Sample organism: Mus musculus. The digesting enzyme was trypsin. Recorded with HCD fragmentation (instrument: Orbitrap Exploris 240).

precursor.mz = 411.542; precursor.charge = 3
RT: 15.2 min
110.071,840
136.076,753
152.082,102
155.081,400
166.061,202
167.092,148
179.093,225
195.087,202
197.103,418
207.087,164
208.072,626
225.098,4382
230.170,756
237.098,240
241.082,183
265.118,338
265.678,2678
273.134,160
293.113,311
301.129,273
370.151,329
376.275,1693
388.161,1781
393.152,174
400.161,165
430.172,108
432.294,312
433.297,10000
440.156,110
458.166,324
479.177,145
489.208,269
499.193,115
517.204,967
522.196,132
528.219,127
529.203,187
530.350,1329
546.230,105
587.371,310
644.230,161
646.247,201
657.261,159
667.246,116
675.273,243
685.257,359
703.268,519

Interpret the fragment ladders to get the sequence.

The precursor has m/z 411.542 and charge 3+, which gives a neutral mass of 1231.604 Da.

y series from the C-terminal end, starting value H2O + H+ (19.018):
y1 376.275: +357.257 = K(+229.16)
y2 433.297: +57.022 = G
y3 530.350: +97.053 = P
y4 587.371: +57.021 = G
Last y ion to MH+: 645.24 = an open gap

b series, reading in from the N-terminus, initial value a proton (1.007):
b2 225.098: +224.091 = maybe H + S; order not shown
b3 388.161: +163.063 = Y
b4 517.204: +129.043 = E
b5 646.247: +129.043 = E
b6 703.268: +57.021 = G
MH+ minus water minus the last b ion: 511.33 = an open gap

What the steps support is [224.091 Da]YEEGPGK[TMT6plex]; they leave the rest open.

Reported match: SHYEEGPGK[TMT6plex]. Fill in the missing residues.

224.091: SH, 224.091 by calculation
Whole peptide: calculated 1231.604 Da, measured 1231.604.

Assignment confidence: 0.99
Peak assignments: {"y(2)": 433.30, "b(2)": 225.10, "y(3)(2+)": 265.68, "b(3)": 388.16, "y(1)": 376.28, "y(3)": 530.35, "b(4)": 517.20, "H immonium": 110.07, "cleaved tag": 230.17, "Y immonium": 136.08, "b(6)": 703.27, "a(2)": 197.10, "internal-GP": 155.08, "b(6)-H2O": 685.26, "internal-YE-CO": 265.12, "b(3)-H2O": 370.15, "internal-YE": 293.11, "y(4)": 587.37, "internal-HY": 301.13, "a(4)": 489.21, "a(6)": 675.27, "b(5)": 646.25, "b(2)-H2O": 207.09, "internal-HY-CO": 273.13, "internal-YEEG": 479.18, "b(4)-H2O": 499.19, "internal-HYE": 430.17}